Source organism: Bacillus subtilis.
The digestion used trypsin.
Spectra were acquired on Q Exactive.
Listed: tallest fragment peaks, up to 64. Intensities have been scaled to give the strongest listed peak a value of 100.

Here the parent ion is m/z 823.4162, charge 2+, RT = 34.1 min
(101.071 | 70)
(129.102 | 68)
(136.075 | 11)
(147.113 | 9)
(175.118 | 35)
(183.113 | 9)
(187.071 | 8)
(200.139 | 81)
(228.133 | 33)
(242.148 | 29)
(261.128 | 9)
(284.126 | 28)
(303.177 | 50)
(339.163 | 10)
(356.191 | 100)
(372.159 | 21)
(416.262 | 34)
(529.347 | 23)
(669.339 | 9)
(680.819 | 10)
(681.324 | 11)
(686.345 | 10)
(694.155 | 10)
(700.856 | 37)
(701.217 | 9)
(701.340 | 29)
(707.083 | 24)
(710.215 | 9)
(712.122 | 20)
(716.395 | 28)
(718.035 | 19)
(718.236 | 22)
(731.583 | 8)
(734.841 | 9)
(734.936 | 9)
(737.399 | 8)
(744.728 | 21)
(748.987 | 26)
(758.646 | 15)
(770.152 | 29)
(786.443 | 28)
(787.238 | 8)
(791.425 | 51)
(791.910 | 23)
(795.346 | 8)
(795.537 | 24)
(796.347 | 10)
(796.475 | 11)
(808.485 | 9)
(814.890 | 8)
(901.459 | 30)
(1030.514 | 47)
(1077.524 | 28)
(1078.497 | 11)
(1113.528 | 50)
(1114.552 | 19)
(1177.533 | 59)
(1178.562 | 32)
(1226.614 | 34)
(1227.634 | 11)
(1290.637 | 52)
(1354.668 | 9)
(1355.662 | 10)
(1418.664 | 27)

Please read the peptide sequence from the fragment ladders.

The precursor's neutral mass is 1644.818 Da, given m/z 823.4162 and charge 2+.

y series, reading in from the C-terminus, initial value water plus a proton (19.018):
y1 175.118: +156.100 = R
y2 303.177: +128.059 = Q
y3 416.262: +113.085 = L/I
y4 529.347: +113.085 = L/I
y6 786.443: +257.096 = a gap (could be C(+57.02) + P, or E + Q, in either order)
y7 901.459: +115.016 = D
y8 1030.514: +129.055 = E
y9 1177.533: +147.019 = M(+15.99)
y10 1290.637: +113.104 = L/I
What is left from the last y ion to MH+: 355.19 = residues not identified by this step

b series | from N-terminus | start H+ (1.007):
b2 228.133: +227.126 = a gap (could be A + R, or L/I + N, or Q + V, in either order)
b3 356.191: +128.058 = Q

These steps get as far as (227.126 Da)QLM(+15.99)ED(257.096 Da)LLQR, leaving the gaps open. L stands for leucine or isoleucine, which have the same mass.

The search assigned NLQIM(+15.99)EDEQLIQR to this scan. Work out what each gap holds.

NL weighs 227.127, for the gap of 227.126.
EQ weighs 257.101, for the gap of 257.096.
Whole peptide: calculated 1644.814 Da, measured 1644.818.

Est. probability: 99%
Fragment matches:
101.071 immonium Q
175.118 y1
200.139 a2
228.133 b2
242.148 internal LQ
261.128 internal IM(+15.99)
303.177 y2
339.163 b3-NH3
356.191 b3
416.262 y3
529.347 y4
700.856 y11-H2O²⁺
701.340 y11-NH3²⁺
786.443 y6
814.890 prec-NH3²⁺
901.459 y7
1030.514 y8
1177.533 y9
1290.637 y10